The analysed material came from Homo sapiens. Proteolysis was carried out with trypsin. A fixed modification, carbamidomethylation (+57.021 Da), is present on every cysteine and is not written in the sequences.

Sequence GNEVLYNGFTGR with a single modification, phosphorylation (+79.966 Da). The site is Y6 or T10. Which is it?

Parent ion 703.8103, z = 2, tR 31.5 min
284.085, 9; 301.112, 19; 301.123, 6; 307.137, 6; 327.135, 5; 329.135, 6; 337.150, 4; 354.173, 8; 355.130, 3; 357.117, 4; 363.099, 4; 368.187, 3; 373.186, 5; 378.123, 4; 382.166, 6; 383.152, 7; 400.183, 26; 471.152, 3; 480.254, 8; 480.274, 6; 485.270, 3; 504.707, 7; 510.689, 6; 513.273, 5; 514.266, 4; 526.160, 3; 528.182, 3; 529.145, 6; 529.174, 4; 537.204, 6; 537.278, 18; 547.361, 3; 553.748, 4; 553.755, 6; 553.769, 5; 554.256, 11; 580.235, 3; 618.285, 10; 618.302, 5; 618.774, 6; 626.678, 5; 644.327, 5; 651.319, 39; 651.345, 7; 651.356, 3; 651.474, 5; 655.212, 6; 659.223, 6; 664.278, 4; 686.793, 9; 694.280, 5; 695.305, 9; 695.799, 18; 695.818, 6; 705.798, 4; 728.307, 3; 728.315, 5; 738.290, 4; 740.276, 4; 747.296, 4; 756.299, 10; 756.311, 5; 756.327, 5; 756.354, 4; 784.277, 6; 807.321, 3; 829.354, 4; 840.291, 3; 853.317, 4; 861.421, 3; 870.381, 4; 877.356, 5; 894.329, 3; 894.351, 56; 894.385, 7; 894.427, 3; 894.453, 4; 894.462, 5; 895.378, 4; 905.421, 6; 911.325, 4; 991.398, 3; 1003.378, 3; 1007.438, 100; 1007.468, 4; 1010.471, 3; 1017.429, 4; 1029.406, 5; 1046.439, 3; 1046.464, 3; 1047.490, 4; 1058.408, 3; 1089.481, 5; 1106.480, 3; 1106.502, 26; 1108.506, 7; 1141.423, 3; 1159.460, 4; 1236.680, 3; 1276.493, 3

The modified site is Y6, giving GNEVLY(+79.97)NGFTGR. Placement on Y6 fits y5 at 537.278, y6 at 651.319 and b6 at 756.299; placement on T10 does not.

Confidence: very high
Peak labels: 1007.438 -> y8 | 894.351 -> y7 | 651.319 -> y6 | 400.183 -> b4 | 1106.502 -> y9 | 301.112 -> b3 | 537.278 -> y5 | 618.285 -> y10²⁺ | 756.299 -> b6 | 284.085 -> b3-NH3 | 695.305 -> prec-NH3²⁺ | 480.254 -> y4 | 383.152 -> b4-NH3 | 553.755 -> y9²⁺ | 382.166 -> b4-H2O | 1089.481 -> y9-NH3 | 513.273 -> b5 | 738.290 -> b6-H2O | 853.317 -> b7-NH3 | 528.182 -> int. LY(+79.97)NG | 485.270 -> a5 | 728.307 -> a6